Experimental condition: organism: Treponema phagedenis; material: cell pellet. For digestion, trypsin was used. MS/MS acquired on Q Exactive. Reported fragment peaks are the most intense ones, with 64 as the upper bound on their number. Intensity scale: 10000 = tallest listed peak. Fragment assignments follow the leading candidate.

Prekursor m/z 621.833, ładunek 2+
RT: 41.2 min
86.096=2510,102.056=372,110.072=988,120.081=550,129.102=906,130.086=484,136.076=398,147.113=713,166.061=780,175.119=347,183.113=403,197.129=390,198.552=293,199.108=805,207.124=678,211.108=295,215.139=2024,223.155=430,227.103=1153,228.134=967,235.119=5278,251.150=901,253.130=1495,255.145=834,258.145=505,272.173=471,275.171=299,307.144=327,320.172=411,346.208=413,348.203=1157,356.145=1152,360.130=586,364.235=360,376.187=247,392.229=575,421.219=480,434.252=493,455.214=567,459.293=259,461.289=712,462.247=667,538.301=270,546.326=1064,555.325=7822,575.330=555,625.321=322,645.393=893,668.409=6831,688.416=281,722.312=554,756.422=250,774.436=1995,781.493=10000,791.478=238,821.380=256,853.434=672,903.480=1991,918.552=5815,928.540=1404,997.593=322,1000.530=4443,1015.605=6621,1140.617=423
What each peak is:
ion	m/z
immonium L/I	86.10
a1	102.06
y1-H2O	129.10
y1-NH3	130.09
y1	147.11
a2	215.14
y2-NH3	258.15
y2	275.17
y3	346.21
int(PEE)	356.15
int(PEEV)	455.21
y4	459.29
y5	546.33
y6	645.39
y7-H2O	756.42
y7	774.44
y8	903.48
y9	1000.53
Putative peptide: EIPEEVSLAQK
Chance of being right: 99%
Competing matches: none close
PTMs: none | Share of listed intensity explained: 24% | Bonds covered: 9 of 10 | Precursor neutral mass: 1241.651 Da | Order not fixed by the main ion series: E1-I2
Likely co-fragmented peptide: INPHLLPSVPR/2 at m/z 621.87, with y1 175.12, b2 228.13, y2 272.17, b4 462.25, y5 555.33, b5 575.33, y6 668.41, b6 688.42, y7 781.49, y8 918.55, y9 1015.61